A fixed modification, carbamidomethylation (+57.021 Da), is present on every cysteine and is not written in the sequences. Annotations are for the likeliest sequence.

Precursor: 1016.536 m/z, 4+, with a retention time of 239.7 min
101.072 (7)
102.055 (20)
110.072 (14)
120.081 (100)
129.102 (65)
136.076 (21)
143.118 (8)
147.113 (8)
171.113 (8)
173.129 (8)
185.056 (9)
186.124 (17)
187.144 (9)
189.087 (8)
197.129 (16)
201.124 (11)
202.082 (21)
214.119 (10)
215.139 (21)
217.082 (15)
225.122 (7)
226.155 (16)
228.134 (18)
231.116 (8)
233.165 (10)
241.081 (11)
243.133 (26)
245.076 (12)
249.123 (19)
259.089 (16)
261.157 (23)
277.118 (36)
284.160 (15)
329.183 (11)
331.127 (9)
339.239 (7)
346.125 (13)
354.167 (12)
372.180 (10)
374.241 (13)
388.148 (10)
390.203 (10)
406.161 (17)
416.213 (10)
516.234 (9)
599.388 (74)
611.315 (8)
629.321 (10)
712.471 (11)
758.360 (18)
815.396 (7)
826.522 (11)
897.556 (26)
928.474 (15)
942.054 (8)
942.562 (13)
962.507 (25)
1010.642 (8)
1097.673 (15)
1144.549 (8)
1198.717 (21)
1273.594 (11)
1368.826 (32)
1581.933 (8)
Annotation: y1+ at 147.11, y2+ at 261.16, y3+ at 374.24, y5+ at 599.39, y6+ at 712.47, y7+ at 826.52, y8+ at 897.56, y9+ at 1010.64, y10+ at 1097.67, y11+ at 1198.72, y13+ at 1368.83, y15+ at 1581.93, y18++ at 942.05, b2+ at 202.08, b3+ at 331.13, b4+ at 388.15, b5+ at 516.23, b6+ at 629.32, b7+ at 758.36, b8+ at 815.40, b9+ at 928.47, b11+ at 1144.55, b12+ at 1273.59, y1-H2O+ at 129.10, b2-NH3+ at 185.06, b6-H2O+ at 611.32, GL-CO internal at 143.12, GL internal at 171.11, LS-CO internal at 173.13, GK internal at 186.12, LT-CO internal at 187.14, ST internal at 189.09, LT-H2O internal at 197.13, LS internal at 201.12, NV internal at 214.12, LT internal at 215.14, TD internal at 217.08, LE-H2O internal at 225.12, PK internal at 226.16, IN internal at 228.13, LE internal at 243.13, DE internal at 245.08, EF-CO internal at 249.12, EF internal at 277.12, TIN internal at 329.18, LPK internal at 339.24, TDE internal at 346.13, EEL-H2O internal at 354.17, EEL internal at 372.18, LEF internal at 390.20, EFE internal at 406.16, STIN internal at 416.21, immonium E at 102.06, immonium F at 120.08, y18++ isotope at 942.56
Sequence: SNEGKLEGLTDEFEELEFLSTINVGLTSIANLPKLNK (prob. 0.99)
Modifications: none; Monoisotopic mass: 4062.1049 Da; Explained intensity: 88%; From protein: Acidic leucine-rich nuclear phosphoprotein 32 family member A (ANP32A, P39687); Location: 29-65; Organism: Homo sapiens

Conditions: Material from Homo sapiens was analysed. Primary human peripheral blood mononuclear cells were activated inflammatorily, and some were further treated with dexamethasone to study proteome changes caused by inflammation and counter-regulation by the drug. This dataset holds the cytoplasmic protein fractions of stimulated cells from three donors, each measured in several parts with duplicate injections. Conditions of this sample: material: peripheral blood mononuclear cells; treatment: inflammatory stimulation; extract: cytoplasmic protein fraction; method: Q Exactive, shotgun LC-MS/MS. Peptides were produced with trypsin as the protease. Fragmentation by HCD.